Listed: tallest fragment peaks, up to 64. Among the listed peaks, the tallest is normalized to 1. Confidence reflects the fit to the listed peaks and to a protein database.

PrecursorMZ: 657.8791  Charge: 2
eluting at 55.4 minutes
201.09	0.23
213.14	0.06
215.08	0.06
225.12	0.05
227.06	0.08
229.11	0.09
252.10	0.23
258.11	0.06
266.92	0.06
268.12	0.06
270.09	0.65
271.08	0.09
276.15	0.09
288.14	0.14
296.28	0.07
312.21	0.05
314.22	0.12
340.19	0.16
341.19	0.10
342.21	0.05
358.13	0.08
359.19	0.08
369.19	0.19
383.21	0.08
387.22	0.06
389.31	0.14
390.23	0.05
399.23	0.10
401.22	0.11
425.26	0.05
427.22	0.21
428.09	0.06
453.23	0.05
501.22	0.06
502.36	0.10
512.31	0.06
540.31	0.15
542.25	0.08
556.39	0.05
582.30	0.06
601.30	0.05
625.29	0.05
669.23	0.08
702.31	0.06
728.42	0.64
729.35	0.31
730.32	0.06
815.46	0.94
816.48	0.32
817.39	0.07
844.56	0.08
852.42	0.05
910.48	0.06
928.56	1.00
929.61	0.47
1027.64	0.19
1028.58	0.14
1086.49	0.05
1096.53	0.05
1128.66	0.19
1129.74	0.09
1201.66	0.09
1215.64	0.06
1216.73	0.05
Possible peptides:
#1 VSTVLSPEIIEK - 0.99
Calculated mass: 1313.7442 Da
Precursor mass error: -0.4 ppm
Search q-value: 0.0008
Measured neutral mass: 1313.744 Da
Specificity: one end was not made by the enzyme
Interpreted peaks: y2-18 258.11, b3-18 270.09, y2 276.15, b3 288.14, a4 359.19, b4-18 369.19, b4 387.22, y3 389.31, y3 13C 390.23, y7-18(2+) 399.23, y4 502.36, y6 728.42, y6 13C 729.35, y7 815.46, y7 13C 816.48, y8-18 910.48, y8 928.56, y8 13C 929.61, y9 1027.64, y9 13C 1028.58, y10 1128.66, y10 13C 1129.74, y11 1215.64, y11 13C 1216.73

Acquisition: Taxonomy: Arabidopsis thaliana. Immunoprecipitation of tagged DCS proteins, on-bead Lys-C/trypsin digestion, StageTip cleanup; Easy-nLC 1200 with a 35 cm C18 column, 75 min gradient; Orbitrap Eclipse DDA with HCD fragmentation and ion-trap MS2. Conditions of this sample: genotype: DCS5 overexpression (YFP tag); treatment: immunoprecipitation bait DCS5 (YFP tag). The peptides come from proteins digested with trypsin. The technique used to fragment the peptides was HCD. Fragment tolerance: 0.5 m/z.